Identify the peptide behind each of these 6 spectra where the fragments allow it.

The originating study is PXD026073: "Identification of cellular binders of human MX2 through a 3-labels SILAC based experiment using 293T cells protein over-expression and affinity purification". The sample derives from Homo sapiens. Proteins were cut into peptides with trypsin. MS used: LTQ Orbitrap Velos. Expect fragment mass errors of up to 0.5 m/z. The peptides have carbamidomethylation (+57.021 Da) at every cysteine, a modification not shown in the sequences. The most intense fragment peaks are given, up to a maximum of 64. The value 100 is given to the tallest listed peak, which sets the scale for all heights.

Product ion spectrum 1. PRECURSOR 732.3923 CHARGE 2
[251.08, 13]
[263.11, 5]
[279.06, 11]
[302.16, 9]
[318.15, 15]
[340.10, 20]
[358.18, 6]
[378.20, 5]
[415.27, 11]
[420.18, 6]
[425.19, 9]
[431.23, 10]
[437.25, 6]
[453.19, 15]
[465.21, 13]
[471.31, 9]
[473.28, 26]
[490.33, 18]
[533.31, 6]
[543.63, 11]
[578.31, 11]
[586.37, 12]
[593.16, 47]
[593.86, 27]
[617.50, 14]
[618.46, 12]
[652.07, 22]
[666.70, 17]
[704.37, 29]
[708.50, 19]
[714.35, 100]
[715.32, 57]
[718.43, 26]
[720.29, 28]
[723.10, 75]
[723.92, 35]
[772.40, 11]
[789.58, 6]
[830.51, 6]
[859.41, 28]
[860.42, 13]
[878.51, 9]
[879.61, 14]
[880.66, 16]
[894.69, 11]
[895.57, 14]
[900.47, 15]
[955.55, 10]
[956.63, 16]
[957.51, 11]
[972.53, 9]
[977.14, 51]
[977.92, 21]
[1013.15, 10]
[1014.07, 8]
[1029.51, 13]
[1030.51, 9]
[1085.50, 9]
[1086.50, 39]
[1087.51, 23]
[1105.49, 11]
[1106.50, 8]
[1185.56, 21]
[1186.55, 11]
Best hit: MFVGGLSWDTSK(+4)K(+4) (confidence 99%)
Marked peaks: precursor-H2O++ 723.10; y11++ 593.16; y10+ 1086.50; y7+ 859.41; y10+ isotope 1087.51; y11+ 1185.56; y4-H2O+ 453.19; y9+ 1029.51; a2+ 251.08; y5+ 586.37; b2+ 279.06; y11+ isotope 1186.55; y6+ 772.40; y4+ 471.31; y8+ 972.53; y9+ isotope 1030.51; b8+ 878.51; b3+ 378.20

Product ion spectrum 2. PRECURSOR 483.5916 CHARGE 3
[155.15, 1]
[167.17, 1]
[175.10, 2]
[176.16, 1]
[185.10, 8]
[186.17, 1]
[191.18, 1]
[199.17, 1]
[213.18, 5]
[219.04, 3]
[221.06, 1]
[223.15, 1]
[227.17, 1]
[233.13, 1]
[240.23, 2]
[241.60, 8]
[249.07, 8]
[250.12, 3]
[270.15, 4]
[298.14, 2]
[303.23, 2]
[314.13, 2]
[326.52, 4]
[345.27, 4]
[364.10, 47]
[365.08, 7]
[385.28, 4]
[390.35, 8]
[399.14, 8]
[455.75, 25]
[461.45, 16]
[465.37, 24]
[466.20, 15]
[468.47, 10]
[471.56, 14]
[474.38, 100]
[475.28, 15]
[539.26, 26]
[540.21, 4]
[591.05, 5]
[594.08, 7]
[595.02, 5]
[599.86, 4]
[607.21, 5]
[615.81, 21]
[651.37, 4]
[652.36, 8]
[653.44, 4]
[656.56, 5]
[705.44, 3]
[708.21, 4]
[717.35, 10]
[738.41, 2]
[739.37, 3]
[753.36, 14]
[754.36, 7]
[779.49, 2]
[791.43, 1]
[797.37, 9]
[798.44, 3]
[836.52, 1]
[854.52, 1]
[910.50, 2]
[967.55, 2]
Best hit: FAAK(+8)GEGQLGPAER(+10) (confidence 99%)
Marked peaks: y5+ 539.26; b9++ 455.75; b5-H2O+ or y4-NH3+ 465.37; y12++ 615.81; b8+ 797.37; y6+ 652.36; b8-H2O++ 390.35; y1+ 185.10; y4++ 241.60; b8++ 399.14; y3+ 385.28; y5++ 270.15; y5+ isotope 540.21; y6+ isotope 653.44; b8+ isotope 798.44; b2+ 219.04; b9+ 910.50

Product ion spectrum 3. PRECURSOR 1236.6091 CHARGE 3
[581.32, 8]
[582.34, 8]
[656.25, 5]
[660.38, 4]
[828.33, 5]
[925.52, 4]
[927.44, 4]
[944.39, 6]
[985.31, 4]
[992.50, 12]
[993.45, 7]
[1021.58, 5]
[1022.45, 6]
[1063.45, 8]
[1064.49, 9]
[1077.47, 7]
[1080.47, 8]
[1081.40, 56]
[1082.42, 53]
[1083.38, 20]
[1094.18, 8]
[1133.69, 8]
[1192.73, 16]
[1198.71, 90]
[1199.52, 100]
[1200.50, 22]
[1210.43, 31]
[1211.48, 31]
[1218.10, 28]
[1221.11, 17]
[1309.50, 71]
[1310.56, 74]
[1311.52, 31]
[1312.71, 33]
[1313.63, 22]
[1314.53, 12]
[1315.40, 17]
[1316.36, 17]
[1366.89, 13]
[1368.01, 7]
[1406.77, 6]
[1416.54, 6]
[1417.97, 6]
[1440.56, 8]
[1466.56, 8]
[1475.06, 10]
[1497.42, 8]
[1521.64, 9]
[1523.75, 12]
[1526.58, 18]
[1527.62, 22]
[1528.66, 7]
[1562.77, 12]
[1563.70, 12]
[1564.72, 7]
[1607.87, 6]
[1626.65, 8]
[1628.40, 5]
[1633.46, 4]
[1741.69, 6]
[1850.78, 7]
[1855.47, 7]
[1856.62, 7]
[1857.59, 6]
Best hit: K(+6)IGYNPDTVAFVPISGWNGDNMLEPSANMPWFK(+6) (confidence 55%)
Marked peaks: y21++ 1199.52; b14+ 1521.64; y19++ 1094.18; b27++ 1440.56; y6+ 828.33

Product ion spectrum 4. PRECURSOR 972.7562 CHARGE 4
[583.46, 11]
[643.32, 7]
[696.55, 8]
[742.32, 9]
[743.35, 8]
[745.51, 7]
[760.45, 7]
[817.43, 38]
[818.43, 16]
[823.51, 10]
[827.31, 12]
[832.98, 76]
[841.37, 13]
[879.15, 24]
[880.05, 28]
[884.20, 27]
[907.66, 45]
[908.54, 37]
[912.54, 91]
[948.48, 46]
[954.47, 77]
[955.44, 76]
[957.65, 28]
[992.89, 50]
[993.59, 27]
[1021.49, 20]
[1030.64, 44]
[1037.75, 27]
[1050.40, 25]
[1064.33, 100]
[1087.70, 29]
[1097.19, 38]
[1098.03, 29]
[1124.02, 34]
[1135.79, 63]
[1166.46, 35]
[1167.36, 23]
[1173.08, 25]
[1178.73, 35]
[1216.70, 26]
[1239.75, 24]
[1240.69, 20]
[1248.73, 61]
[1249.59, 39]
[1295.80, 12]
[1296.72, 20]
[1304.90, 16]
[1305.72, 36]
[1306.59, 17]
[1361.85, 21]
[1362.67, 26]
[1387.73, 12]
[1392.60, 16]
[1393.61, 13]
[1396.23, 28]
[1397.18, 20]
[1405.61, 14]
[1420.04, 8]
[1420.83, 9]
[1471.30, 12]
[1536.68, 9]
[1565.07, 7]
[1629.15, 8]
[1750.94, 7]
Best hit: EIIQDVTLHDLDVANAR(+10)PQGGQDILSMMGQLMK(+8)PK(+8) (confidence 99%)
Marked peaks: y29+++ 1064.33; b8+ 912.54; y23+++ or b23+++ 832.98; y31+++ 1135.79; y23++ or b23++ 1248.73; y27+++ 992.89; y8+ 948.48; y28+++ 1030.64; y30+++ 1097.19; y7+ 817.43; y10+ 1166.46; b31+++ 1124.02; b26-H2O++ 1396.23; b17++ 957.65; y25++ 1362.67; y10+ isotope 1167.36; b25++ 1361.85; a9+ 1021.49; b12+ or y12+ 1392.60; y7+ isotope 818.43; b26++ 1405.61; y6-H2O+ 742.32; b30++ 1629.15; y26++ 1420.04; b29++ 1565.07; b32++ 1750.94; y6+ 760.45

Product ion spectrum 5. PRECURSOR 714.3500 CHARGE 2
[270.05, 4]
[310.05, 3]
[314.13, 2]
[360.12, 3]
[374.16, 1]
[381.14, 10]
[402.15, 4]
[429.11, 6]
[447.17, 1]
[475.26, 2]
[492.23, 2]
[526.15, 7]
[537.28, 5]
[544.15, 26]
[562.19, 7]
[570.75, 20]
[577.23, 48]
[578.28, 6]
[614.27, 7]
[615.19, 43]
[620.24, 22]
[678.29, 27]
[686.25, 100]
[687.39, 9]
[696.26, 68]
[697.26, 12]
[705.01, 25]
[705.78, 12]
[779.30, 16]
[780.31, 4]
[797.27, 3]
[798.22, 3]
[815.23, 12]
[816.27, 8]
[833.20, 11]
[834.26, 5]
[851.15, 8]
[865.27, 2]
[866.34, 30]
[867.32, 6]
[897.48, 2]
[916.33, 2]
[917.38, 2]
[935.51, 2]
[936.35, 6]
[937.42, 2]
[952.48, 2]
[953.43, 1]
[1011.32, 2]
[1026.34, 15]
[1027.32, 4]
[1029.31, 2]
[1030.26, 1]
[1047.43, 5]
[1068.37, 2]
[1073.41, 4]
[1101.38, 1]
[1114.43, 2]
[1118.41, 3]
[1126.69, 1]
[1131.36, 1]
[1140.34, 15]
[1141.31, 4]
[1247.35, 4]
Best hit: STVNCSTTPVAER(+6) (confidence 99%)
Marked peaks: y5+ 577.23; y8+ 866.34; y6+ 678.29; b5-H2O+ 544.15; precursor-H2O++ 705.01; y11++ 620.24; y10++ 570.75; y7+ 779.30; y9+ 1026.34; y10+ 1140.34; b8-H2O+ 833.20; y3+ 381.14; b8+ 851.15; b5+ 562.19; y8+ isotope 867.32; y5+ isotope 578.28; b10+ 1047.43; b12+ 1247.35; b4+ 402.15; y10+ isotope 1141.31; b3-H2O+ 270.05; y7+ isotope 780.31; y9+ isotope 1027.32; y2+ 310.05; b11+ 1118.41; b10-H2O+ 1029.31; b11-NH3+ 1101.38

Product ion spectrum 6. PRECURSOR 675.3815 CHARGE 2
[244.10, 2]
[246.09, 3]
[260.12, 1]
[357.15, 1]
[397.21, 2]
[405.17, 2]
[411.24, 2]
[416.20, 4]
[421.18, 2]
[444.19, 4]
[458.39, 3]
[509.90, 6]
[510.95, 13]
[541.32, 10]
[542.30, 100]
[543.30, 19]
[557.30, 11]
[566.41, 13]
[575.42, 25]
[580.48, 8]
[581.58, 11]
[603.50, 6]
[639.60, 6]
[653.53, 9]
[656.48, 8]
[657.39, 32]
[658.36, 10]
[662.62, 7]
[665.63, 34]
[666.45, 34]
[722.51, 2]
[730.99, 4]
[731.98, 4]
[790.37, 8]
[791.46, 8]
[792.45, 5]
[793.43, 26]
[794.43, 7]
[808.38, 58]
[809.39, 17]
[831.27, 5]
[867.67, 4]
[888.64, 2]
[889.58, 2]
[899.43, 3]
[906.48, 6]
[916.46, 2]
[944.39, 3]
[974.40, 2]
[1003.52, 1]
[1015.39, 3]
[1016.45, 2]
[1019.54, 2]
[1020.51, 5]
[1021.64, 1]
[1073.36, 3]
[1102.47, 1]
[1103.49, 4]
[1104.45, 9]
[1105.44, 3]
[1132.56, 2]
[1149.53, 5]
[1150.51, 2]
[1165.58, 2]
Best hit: TVENIK(+8)DPLFR(+10) (confidence 99%)
Marked peaks: y4+ 542.30; b7+ 808.38; precursor-H2O++ 666.45; y5+ 657.39; y6+ 793.43; y9++ 575.42; y4+ isotope 543.30; b7+ isotope 809.39; y9-H2O++ 566.41; y8++ 510.95; b5+ 557.30; y5+ isotope 658.36; b7-H2O+ 790.37; y6+ isotope 794.43; y7+ 906.48; y9+ 1149.53; y8+ 1020.51; b4+ 444.19; a4+ 416.20; y9+ isotope 1150.51; y9-NH3+ 1132.56; b10+ 1165.58; y8+ isotope 1021.64